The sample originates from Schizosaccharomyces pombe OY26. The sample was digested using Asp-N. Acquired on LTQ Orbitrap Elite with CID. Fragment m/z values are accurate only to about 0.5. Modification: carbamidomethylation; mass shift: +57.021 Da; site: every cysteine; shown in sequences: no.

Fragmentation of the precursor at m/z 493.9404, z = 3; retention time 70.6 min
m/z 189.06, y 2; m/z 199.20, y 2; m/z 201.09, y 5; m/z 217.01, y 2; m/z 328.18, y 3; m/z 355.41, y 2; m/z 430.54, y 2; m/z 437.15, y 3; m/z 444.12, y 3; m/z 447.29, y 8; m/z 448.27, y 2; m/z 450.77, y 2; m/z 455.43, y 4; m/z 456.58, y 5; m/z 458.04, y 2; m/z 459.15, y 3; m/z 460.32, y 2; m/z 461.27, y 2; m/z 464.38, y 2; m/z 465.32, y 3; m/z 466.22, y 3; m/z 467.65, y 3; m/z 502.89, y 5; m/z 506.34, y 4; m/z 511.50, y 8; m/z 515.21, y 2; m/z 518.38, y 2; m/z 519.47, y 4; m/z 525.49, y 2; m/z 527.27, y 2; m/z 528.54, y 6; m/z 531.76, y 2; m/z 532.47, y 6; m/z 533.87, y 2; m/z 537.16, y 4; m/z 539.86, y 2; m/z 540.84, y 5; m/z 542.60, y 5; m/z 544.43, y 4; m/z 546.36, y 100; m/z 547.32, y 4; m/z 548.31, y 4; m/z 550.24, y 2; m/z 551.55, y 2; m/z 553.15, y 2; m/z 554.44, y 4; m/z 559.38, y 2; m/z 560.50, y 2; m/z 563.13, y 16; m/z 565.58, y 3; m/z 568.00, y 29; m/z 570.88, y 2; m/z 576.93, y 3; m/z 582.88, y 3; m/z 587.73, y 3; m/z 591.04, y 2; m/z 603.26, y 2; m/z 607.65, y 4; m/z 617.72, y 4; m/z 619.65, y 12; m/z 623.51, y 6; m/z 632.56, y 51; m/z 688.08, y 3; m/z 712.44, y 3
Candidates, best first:
* DTELQTGKFLVTK | 99%
Modifications: none
Calculated mass: 1478.7981 Da
Matched intensity: 22%
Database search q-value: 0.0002
Source protein: Protein cwh43 (cwh43, Q9HDZ2)
Organism: Schizosaccharomyces pombe
Order not fixed by the main ion series: D1-T2, Q5-K13
Fragment ions: {"y10(2+)": 568.00, "y11(2+)": 632.56, "b2": 217.01, "b4": 459.15}